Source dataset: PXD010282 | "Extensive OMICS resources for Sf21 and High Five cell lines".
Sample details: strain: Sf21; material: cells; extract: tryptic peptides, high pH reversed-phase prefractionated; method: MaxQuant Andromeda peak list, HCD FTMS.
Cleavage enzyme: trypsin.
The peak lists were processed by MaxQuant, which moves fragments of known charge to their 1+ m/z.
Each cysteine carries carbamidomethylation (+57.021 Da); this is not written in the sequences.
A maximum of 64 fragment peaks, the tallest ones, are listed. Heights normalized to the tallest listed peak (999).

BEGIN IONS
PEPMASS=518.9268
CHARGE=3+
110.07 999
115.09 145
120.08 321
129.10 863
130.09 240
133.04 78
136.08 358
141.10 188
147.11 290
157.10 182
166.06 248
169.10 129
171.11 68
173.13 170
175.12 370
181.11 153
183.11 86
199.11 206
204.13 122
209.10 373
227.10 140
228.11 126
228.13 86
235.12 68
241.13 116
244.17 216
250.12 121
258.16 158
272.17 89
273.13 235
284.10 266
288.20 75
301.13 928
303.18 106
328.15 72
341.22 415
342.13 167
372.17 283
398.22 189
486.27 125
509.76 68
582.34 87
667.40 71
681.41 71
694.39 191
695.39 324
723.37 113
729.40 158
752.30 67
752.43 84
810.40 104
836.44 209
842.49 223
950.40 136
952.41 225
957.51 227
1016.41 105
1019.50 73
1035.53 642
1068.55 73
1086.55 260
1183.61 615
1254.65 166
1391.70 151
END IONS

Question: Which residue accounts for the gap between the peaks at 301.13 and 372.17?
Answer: They sit 71.04 apart, and that matches alanine (A) (residue mass 71.04).

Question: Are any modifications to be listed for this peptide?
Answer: Modifications to report: none.

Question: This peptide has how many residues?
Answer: Length: 15 residues.

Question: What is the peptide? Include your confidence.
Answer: YHAPEDLSRPGGAGK
Confidence: near certain, 99%

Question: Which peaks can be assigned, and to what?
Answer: imm. H at 110.07, y1-H2O at 129.10, y1-NH3 at 130.09, imm. Y at 136.08, y1 at 147.11, y2 at 204.13, a2 at 273.13, b2 at 301.13, int PED at 342.13, b3 at 372.17, int SRPG at 398.22, y6 at 486.27, y8 at 729.40, y9 at 842.49, y10 at 957.51, y11-H2O at 1068.55, y11 at 1086.55, y12 at 1183.61, y13 at 1254.65, y14 at 1391.70